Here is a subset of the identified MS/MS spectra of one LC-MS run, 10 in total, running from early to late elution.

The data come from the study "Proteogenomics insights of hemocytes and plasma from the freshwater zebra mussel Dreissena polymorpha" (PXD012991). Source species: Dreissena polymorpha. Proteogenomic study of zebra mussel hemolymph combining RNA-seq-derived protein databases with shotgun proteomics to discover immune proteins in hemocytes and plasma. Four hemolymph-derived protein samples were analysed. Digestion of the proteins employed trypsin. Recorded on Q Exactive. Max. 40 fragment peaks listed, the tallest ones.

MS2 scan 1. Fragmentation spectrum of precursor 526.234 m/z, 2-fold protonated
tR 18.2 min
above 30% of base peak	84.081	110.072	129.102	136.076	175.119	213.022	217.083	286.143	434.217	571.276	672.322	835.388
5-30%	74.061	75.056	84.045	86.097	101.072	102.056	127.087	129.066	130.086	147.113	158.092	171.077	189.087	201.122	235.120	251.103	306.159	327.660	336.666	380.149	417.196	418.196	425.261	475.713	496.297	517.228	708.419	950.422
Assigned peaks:
m/z 136.076: immonium Y
m/z 571.276: y4
m/z 110.072: immonium H
m/z 672.322: y5
m/z 175.119: y1
m/z 286.143: y4++
m/z 434.217: y3
m/z 835.388: y6
m/z 217.083: b2
m/z 74.061: a1
m/z 336.666: y5++
m/z 189.087: a2
m/z 101.072: immonium Q
m/z 418.196: y6++
m/z 475.713: y7++
m/z 84.045: immonium Q-NH3
m/z 306.159: y2
m/z 158.092: y1-NH3
m/z 517.228: parent-H2O++
m/z 950.422: y7
m/z 417.196: y3-NH3
m/z 380.149: b3
m/z 327.660: y5-H2O++
Proposed sequence: TDYTHQMR 0.99

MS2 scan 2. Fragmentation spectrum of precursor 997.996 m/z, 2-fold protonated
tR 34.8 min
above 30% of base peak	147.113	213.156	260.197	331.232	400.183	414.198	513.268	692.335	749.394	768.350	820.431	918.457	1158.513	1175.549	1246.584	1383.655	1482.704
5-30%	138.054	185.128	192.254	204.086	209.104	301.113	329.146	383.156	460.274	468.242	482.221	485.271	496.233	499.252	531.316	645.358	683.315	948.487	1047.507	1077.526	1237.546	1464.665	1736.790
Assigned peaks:
m/z 1246.584: y12
m/z 1383.655: y13
m/z 414.198: b4
m/z 692.335: y13++
m/z 768.350: b15++
m/z 331.232: y3
m/z 749.394: b7
m/z 1482.704: y14
m/z 400.183: internal ANDV
m/z 260.197: y2
m/z 918.457: y9
m/z 1175.549: y11
m/z 820.431: b8
m/z 513.268: b5
m/z 147.113: y1
m/z 1158.513: y11-NH3
m/z 1077.526: b10
m/z 485.271: a5
m/z 301.113: internal AND
m/z 209.104: internal HA
m/z 1464.665: b14
m/z 185.128: b2
m/z 1047.507: y10
m/z 948.487: b9
m/z 496.233: b5-NH3
m/z 645.358: y6
m/z 329.146: internal NDV
m/z 683.315: y13-H2O++
m/z 460.274: y4
m/z 531.316: y5
Proposed sequence: IANDVVHAQESGENAEAIK 0.99

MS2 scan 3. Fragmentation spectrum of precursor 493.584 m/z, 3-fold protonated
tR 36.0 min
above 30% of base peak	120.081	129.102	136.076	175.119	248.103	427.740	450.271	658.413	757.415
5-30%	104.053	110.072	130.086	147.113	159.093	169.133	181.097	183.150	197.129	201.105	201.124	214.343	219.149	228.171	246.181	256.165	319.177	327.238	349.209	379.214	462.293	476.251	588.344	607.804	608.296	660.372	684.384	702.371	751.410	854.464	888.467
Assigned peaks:
m/z 120.081: immonium F
m/z 136.076: immonium Y
m/z 175.119: y1
m/z 219.149: a2
m/z 110.072: immonium H
m/z 751.410: y6
m/z 588.344: y5
m/z 888.467: y7
m/z 608.296: y10-NH3++
m/z 476.251: b4
m/z 607.804: y10-H2O++
Proposed sequence: VFQTDHYAQTIR 0.90

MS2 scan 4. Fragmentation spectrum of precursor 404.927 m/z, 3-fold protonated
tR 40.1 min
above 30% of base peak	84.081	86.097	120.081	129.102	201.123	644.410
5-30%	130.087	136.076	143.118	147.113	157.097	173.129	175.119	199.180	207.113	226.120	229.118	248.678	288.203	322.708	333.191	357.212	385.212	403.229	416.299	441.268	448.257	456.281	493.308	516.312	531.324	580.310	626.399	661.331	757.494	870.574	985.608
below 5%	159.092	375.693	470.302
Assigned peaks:
m/z 86.097: immonium L/I
m/z 129.102: y1-H2O
m/z 84.081: immonium K-NH3
m/z 644.410: y5
m/z 531.324: y4
m/z 757.494: y6
m/z 416.299: y3
m/z 147.113: y1
m/z 985.608: y8
m/z 357.212: internal KDL
m/z 130.087: y1-NH3
m/z 626.399: y5-H2O
m/z 456.281: b4
m/z 870.574: y7
m/z 322.708: y5++
m/z 493.308: y8++
Proposed sequence: VKDLIIDRLK 0.99

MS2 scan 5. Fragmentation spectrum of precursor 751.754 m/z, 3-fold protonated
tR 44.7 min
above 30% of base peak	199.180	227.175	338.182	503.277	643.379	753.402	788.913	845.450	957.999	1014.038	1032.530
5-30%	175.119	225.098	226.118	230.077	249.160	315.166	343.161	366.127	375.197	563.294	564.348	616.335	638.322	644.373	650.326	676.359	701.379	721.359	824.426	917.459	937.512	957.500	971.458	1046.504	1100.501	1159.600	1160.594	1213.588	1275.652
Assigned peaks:
m/z 199.180: a2
m/z 788.913: y15++
m/z 227.175: b2
m/z 845.450: y16++
m/z 957.999: y18++ M+1
m/z 1014.038: y19++
m/z 753.402: y7
m/z 338.182: internal LSH
m/z 957.500: y18++
m/z 375.197: y4
m/z 616.335: y6
m/z 564.348: b5
m/z 676.359: y19+++
Proposed sequence: IILSHLGPSRLPTDHLQNGGK 0.90

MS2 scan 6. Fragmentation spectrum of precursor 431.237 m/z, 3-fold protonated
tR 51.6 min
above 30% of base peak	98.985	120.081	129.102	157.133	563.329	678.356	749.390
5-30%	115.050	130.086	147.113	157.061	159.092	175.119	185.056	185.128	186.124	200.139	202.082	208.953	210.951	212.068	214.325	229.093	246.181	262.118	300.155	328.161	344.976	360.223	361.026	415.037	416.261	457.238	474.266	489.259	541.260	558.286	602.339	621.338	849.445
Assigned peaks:
m/z 120.081: immonium F
m/z 129.102: y1-H2O
m/z 474.266: y4
m/z 202.082: b2
m/z 147.113: y1
m/z 849.445: y7
m/z 541.260: b5-NH3
m/z 621.338: y5
m/z 130.086: y1-NH3
m/z 246.181: y2
m/z 558.286: b5
m/z 457.238: y4-NH3
m/z 360.223: y3
m/z 328.161: internal NNV
m/z 185.056: b2-NH3
Proposed sequence: SNIKDLFNNVK 0.99

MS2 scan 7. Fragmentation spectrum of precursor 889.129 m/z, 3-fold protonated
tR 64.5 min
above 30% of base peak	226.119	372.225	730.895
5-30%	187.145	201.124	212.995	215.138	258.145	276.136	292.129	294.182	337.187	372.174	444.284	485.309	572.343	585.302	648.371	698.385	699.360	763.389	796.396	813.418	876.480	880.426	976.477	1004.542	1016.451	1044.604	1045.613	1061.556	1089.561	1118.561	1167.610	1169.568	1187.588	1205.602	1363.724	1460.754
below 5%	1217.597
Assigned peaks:
m/z 372.225: y3
m/z 730.895: y12++
m/z 226.119: internal PQ
m/z 763.389: y6
m/z 1167.610: y9
m/z 1363.724: y11
m/z 1205.602: b13
m/z 876.480: y7
m/z 294.182: internal PPV
m/z 1460.754: y12
m/z 485.309: y4
m/z 648.371: y5
m/z 585.302: internal PPVYQ
m/z 1004.542: y8
m/z 1187.588: b13-H2O
m/z 1061.556: b11
m/z 201.124: internal VT
m/z 698.385: internal PPVYQI
m/z 292.129: internal YQ
m/z 258.145: y2-NH3
m/z 572.343: b6
m/z 1118.561: b12
Proposed sequence: GKVTSVSLSSDGSPPVYQIDYLPQK 0.99

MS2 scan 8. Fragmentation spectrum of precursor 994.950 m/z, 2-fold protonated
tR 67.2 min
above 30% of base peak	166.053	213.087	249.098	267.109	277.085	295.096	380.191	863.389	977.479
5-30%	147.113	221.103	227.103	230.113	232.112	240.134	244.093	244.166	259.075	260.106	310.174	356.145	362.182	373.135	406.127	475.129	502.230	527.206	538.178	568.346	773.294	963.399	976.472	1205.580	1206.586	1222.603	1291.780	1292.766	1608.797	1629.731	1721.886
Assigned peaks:
m/z 277.085: y2-H2O
m/z 166.053: y1
m/z 977.479: b8-H2O
m/z 295.096: y2
m/z 538.178: y4
m/z 406.127: y3-H2O
m/z 1206.586: b10-NH3 M+1
m/z 240.134: b2-H2O
m/z 1205.580: b10-NH3
m/z 373.135: internal NEE
m/z 1222.603: b10
m/z 502.230: b4-H2O
Proposed sequence: EKFDFTQVNLTQNEEM(+15.99) 0.90

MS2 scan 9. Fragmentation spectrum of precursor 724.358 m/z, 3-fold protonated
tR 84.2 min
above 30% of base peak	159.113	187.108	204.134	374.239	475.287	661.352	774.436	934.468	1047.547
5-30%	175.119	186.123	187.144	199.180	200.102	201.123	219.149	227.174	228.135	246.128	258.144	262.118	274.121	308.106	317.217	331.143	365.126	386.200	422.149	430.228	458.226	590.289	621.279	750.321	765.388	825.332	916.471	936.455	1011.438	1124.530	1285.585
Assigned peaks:
m/z 661.352: y7
m/z 934.468: y9
m/z 159.113: y3++
m/z 774.436: y8
m/z 187.108: b2
m/z 1047.547: y10
m/z 204.134: y2
m/z 475.287: y5
m/z 374.239: y4
m/z 199.180: internal IL-CO
m/z 274.121: internal LC(+57.02)
m/z 422.149: internal C(+57.02)FN
m/z 246.128: internal LC(+57.02)-CO
m/z 228.135: internal NI
m/z 227.174: internal IL
m/z 258.144: b3
m/z 1011.438: b9
m/z 262.118: internal FN
m/z 200.102: internal AQ
m/z 317.217: y3
m/z 750.321: b7
m/z 1124.530: b10
m/z 308.106: internal FC(+57.02)
m/z 186.123: y2-H2O
m/z 365.126: internal GFC(+57.02)
m/z 386.200: b4
m/z 331.143: internal C(+57.02)LG
m/z 590.289: b6
Proposed sequence: SVAQGFC(+57.02)FNILC(+57.02)LGETGIGK 0.99

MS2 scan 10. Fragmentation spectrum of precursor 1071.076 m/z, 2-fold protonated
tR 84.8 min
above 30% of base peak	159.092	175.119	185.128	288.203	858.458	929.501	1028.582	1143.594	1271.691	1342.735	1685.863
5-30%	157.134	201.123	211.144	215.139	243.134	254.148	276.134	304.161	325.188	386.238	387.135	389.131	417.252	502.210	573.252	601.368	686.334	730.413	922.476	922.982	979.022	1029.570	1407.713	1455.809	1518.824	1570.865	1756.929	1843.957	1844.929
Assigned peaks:
m/z 1271.691: y12
m/z 1143.594: y11
m/z 1342.735: y13
m/z 929.501: y9
m/z 1028.582: y10
m/z 858.458: y8
m/z 1685.863: y16
m/z 185.128: b2
m/z 175.119: y1
m/z 979.022: y19++
m/z 686.334: b7
m/z 157.134: a2
m/z 601.368: y5
m/z 243.134: internal LE
m/z 1570.865: y15
m/z 922.982: y18++ M+1
m/z 201.123: internal IS
m/z 1455.809: y14
m/z 417.252: y3
m/z 1843.957: y18
m/z 1756.929: y17
m/z 304.161: y2
m/z 215.139: internal LE-CO
m/z 389.131: internal SADD
m/z 730.413: y6
m/z 922.476: y18++
Proposed sequence: AIISADDLAKDVAGAEALLER 0.99